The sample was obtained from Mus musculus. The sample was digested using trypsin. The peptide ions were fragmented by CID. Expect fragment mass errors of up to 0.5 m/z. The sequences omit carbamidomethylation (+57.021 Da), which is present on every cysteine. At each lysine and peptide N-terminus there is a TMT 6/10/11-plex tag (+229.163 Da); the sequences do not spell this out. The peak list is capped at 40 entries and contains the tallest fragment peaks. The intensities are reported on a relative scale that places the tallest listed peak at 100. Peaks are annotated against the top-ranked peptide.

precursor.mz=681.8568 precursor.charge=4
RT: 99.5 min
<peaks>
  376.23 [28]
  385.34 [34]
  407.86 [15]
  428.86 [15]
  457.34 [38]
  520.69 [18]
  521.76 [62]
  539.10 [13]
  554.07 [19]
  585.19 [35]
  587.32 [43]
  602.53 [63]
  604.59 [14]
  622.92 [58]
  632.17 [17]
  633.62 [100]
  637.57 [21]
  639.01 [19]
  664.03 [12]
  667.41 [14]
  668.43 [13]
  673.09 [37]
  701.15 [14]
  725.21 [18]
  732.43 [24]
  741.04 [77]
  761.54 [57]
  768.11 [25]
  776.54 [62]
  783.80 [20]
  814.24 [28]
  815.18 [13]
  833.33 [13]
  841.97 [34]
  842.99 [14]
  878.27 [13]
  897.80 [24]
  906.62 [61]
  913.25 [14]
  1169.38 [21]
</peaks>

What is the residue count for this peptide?
19 residues long.

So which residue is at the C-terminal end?
It is lysine (K).

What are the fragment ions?
376.23 [y1 +K], 385.34 [y4++ +HQQ], 428.86 [y5++ +S], 602.53 [y8++ +YAL], 741.04 [y10++ +NY], 776.54 [y11++ +A], 841.97 [y12++ +M], 906.62 [y13++ +E], 407.86 [b5++], 622.92 [b9++], 761.54 [b11++ +NY], 878.27 [b13++ +YA]

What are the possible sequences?
1. DLDQLVEMANYYALSHQQK (secure, 99%)

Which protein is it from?
Sodium/calcium exchanger 3 (Slc8a3, S4R2P9), residues 331 to 349.

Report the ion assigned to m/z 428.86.
The m/z 428.86 peak is y5++, meaning the last 5 residues (SHQQK), charge 2+.

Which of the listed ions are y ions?
y1, y4, y5, y8, y10, y11, y12 and y13.

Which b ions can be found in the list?
b5, b9, b11 and b13.